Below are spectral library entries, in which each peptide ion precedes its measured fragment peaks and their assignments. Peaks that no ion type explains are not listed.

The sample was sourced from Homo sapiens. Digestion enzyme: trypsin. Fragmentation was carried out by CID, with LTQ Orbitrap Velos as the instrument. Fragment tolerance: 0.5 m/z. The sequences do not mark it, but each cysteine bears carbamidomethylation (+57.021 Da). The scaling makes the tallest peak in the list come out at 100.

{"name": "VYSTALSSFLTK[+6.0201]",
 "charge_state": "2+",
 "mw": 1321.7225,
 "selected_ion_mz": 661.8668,
 "peak_mz": [235.2, 254.2, 263.2, 367.5, 433.4, 494.4, 504.4, 514.4, 522.2, 601.5, 617.3, 635.3, 652.8, 688.5, 689.5, 704.6, 722.5, 791.5, 801.6, 802.6, 809.4, 872.7, 873.6, 973.6, 1051.6, 1060.7, 1061.6, 1069.5, 1152.6, 1170.6],
 "intensity": [8, 4, 10, 3, 5, 3, 7, 8, 24, 19, 9, 22, 100, 33, 5, 5, 4, 3, 45, 7, 4, 13, 3, 13, 3, 58, 10, 7, 3, 3],
 "label": ["a2", "y2", "b2", "y3", "b4-H2O", "a5", "b5-H2O", "y4", "b5 or y10-H2O^2", "y5", "b6-H2O", "b6", "p-H2O^2", "y6", "y6 iso1", "b7-H2O", "b7", "b8-H2O", "y7", "y7 iso1", "b8", "y8", "y8 iso1", "y9", "b10-H2O", "y10", "y10 iso1", "b10", "b11-H2O", "b11"]}
Conf.: 99%

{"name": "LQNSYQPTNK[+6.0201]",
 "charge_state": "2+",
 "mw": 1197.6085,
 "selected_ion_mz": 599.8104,
 "peak_mz": [225.2, 242.3, 356.4, 443.4, 447.4, 448.4, 465.4, 466.5, 543.5, 575.6, 576.5, 577.5, 590.7, 606.4, 716.6, 717.5, 718.5, 734.5, 735.5, 756.6, 757.6, 843.6, 844.6, 939.7, 940.6, 957.6, 958.6, 1046.6],
 "intensity": [7, 26, 7, 5, 8, 9, 76, 8, 13, 9, 17, 6, 88, 7, 13, 15, 4, 42, 16, 19, 7, 19, 4, 5, 5, 100, 38, 4],
 "label": ["b2-NH3", "b2", "b3", "b4", "y4-H2O", "y4-NH3", "y4", "y4 iso1", "y9^2", "y5-H2O", "y5-NH3", "y5-NH3 iso1", "p-H2O^2", "b5", "b6-H2O", "b6-NH3", "b6-NH3 iso1", "b6", "b6 iso1", "y6", "y6 iso1", "y7", "y7 iso1", "y8-H2O", "y8-NH3", "y8", "y8 iso1", "b9"]}
Conf.: 99%

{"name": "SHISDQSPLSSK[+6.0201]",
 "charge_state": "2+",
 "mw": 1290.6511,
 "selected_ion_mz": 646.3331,
 "peak_mz": [225.1, 320.4, 338.3, 537.5, 540.2, 541.3, 603.1, 624.4, 625.5, 637.3, 668.5, 752.5, 753.5, 755.5, 756.6, 867.6, 868.7, 954.6, 955.6, 965.6, 1067.7, 1068.7],
 "intensity": [43, 8, 42, 17, 18, 8, 18, 26, 11, 86, 9, 24, 7, 11, 7, 16, 7, 100, 44, 12, 84, 37],
 "label": ["b2", "b3-H2O", "b3", "y5", "b5", "b5 iso1", "y11^2", "y6", "y6 iso1", "p-H2O^2", "b6", "y7", "y7 iso1", "b7", "b7 iso1", "y8", "y8 iso1", "y9", "y9 iso1", "b9", "y10", "y10 iso1"]}
Conf.: 99%

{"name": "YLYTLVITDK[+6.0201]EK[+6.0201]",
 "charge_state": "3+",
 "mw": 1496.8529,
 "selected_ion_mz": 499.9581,
 "peak_mz": [249.2, 277.2, 494.4, 530.0, 611.6, 668.1, 753.6],
 "intensity": [13, 7, 4, 6, 100, 9, 9],
 "label": ["a2", "b2", "p-H2O^3", "y9^2", "y10^2", "y11^2", "b6"]}
Conf.: 99%

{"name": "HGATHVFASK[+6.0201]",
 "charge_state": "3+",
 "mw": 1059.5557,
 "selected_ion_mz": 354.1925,
 "peak_mz": [110.3, 135.3, 153.3, 240.4, 253.0, 279.5, 302.5, 311.5, 347.7, 349.3, 376.0, 411.5, 440.5, 455.1, 458.4, 459.4, 462.5, 504.3, 505.3, 557.4, 558.4, 603.3],
 "intensity": [12, 10, 8, 8, 100, 16, 62, 17, 27, 14, 32, 40, 7, 47, 83, 15, 46, 58, 14, 41, 9, 7],
 "label": ["immonium H", "y1-H2O", "y1", "y2", "b5^2", "y5^2", "b6^2", "y3", "y6^2", "b4-H2O", "b7^2", "b8^2", "y4-H2O", "b9^2", "y4", "y4 iso1", "y9^2", "b5", "b5 iso1", "y5", "y5 iso1", "b6"]}
Conf.: 99%